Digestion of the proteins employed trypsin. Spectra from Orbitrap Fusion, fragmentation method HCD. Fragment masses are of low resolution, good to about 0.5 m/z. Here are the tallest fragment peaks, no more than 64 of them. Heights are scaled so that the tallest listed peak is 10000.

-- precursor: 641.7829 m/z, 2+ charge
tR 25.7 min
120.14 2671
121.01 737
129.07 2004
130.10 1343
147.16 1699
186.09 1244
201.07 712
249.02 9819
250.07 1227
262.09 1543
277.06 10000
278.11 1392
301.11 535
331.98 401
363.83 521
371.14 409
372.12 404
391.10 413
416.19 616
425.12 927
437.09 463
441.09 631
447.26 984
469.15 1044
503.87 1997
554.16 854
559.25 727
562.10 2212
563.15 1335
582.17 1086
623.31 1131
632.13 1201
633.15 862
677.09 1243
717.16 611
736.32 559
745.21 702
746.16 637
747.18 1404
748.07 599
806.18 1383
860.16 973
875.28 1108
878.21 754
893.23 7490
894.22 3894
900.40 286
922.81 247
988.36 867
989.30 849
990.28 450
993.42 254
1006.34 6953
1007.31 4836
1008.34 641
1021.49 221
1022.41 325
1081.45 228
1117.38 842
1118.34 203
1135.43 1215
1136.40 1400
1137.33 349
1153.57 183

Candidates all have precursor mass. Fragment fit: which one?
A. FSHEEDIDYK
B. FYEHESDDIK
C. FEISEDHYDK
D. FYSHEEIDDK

FEISEDHYDK, listed as C. Counting the matched b and y ions gives 6 for A, 3 for B, 14 for C and 6 for D.

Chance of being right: 99%
Explained peaks:
m/z 129.07: y1-H2O
m/z 147.16: y1
m/z 249.02: a2
m/z 262.09: y2
m/z 277.06: b2
m/z 425.12: y3
m/z 447.26: y7^2
m/z 503.87: y8^2
m/z 559.25: y9-H2O^2
m/z 562.10: y4
m/z 677.09: y5
m/z 806.18: y6
m/z 875.28: y7-H2O
m/z 893.23: y7
m/z 894.22: y7 iso1
m/z 988.36: y8-H2O
m/z 993.42: a8
m/z 1006.34: y8
m/z 1007.31: y8 iso1
m/z 1021.49: b8
m/z 1117.38: y9-H2O
m/z 1135.43: y9
m/z 1136.40: b9
m/z 1137.33: b9 iso1